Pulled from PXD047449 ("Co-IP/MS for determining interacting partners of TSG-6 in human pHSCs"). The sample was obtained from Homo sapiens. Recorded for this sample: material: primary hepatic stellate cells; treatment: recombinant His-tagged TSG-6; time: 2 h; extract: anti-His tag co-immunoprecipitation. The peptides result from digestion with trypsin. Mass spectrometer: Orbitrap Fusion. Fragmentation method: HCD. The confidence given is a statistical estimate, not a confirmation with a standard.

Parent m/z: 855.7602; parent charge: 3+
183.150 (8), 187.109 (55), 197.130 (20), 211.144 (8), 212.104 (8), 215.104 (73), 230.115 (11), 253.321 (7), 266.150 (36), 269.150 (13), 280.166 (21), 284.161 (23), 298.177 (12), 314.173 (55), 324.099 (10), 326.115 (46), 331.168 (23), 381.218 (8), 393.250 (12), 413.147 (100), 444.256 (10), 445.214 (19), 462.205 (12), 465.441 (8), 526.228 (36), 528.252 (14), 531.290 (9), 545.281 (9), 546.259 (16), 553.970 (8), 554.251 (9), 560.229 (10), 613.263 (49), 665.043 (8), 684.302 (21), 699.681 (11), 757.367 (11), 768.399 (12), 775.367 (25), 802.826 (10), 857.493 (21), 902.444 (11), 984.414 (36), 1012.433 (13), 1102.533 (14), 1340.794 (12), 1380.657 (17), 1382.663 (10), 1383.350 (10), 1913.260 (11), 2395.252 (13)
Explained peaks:
326.115	y2 +C(triox)R
413.147	y3 +S
526.228	y4 +I
613.263	y5 +S
684.302	y6 +A
984.414	y9 +GDQ
1380.657	y13
215.104	b2 +DV
314.173	b3 +V
445.214	b4 +M
546.259	b5 +T
775.367	b7 +QT
528.252	b5-H2O
757.367	b7-H2O
187.109	a2
183.150	internal PL-CO
197.130	internal PV
211.144	internal PL
212.104	internal TQ-H2O
230.115	internal TQ
266.150	internal PVS-H2O
280.166	internal PLS-H2O
284.161	internal PVS
298.177	internal PLS
462.205	internal MTQT
Plausible peptides:
1. DVVMTQTPLSLPVSLGDQASISC(triox)R - 90%
Mods: trioxidation on C23 | Theoretical neutral mass: 2564.2462 Da | Precursor mass error: +4.9 ppm | Explained intensity: 72% | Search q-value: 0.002 | Neutral mass: 2564.259 Da